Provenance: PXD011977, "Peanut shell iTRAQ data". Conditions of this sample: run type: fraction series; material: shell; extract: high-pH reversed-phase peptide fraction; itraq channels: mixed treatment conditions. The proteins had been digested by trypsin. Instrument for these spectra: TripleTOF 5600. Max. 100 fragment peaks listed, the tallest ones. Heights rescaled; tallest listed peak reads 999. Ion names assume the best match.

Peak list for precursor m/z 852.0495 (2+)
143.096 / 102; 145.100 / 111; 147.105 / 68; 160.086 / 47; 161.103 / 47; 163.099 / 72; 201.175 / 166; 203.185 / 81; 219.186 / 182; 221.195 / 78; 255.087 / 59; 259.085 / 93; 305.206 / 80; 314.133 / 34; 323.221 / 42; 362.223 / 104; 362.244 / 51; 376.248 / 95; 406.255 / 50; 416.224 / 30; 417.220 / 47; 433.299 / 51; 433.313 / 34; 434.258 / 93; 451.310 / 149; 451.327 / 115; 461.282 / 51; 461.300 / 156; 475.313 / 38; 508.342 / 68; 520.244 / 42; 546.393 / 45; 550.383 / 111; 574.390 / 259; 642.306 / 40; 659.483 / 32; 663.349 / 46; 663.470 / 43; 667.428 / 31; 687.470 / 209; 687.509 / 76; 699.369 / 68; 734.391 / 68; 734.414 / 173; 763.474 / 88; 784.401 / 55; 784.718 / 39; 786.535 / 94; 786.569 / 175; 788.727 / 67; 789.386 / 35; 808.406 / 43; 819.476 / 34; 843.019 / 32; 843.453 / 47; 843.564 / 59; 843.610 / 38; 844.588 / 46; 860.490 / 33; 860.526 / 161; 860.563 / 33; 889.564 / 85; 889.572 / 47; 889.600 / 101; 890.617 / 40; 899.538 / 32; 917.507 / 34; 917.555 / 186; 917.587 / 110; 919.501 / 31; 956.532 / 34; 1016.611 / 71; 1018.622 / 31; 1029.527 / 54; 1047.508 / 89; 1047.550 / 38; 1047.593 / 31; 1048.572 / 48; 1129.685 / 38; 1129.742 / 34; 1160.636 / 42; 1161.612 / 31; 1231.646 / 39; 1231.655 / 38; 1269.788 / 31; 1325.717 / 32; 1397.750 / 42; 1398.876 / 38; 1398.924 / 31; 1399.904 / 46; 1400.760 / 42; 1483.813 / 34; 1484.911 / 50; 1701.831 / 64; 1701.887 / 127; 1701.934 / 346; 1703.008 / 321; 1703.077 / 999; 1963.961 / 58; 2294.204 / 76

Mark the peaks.
parent 1703.077
b3 574.390
b4 687.470
y6 860.526
b2 461.300
y1 451.310
b5 786.535
y5 763.474
y8 1016.611
y2 508.342
b6 843.564
a3 546.393
y9 1129.685
a2 433.313
parent-18(2+) 843.019
y7-18 899.538

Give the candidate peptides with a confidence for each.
{"(+304.21)-GVLLVGPPGTGK(+304.21)": 0.99}

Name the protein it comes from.
C2H2-type domain-containing protein (Ahy_A07g033220, A0A445C8I5), residues 705 to 716; it is shared, with other genes numbering 10.

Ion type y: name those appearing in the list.
y1, y2, y5, y6, y8 and y9.

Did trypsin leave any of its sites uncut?
Missed cleavages: none.

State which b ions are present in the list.
b2, b3, b4, b5 and b6.